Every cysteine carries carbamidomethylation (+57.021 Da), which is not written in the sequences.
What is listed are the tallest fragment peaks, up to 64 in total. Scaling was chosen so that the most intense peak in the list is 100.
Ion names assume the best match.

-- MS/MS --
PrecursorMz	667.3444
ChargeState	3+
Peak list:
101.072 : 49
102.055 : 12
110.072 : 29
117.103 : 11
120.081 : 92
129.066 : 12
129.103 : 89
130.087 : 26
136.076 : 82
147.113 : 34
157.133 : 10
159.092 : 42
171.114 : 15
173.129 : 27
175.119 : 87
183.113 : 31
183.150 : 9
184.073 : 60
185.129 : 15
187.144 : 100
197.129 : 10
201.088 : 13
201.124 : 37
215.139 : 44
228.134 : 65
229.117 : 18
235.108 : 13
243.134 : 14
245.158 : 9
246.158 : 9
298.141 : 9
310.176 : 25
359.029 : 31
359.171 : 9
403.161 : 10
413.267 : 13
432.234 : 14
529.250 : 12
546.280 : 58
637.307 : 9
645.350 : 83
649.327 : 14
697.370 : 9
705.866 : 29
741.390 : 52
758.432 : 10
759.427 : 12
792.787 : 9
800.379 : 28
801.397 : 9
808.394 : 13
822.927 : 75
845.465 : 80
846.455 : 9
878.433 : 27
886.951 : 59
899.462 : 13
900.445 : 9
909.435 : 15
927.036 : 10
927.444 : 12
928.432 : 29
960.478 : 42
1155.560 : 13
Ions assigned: nothing assigned
Best match: unknown

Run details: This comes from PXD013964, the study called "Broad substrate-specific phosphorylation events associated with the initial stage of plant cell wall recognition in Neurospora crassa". The sample is from Neurospora crassa. Protein digestion was performed with trypsin. For these measurements the instrument was Q Exactive.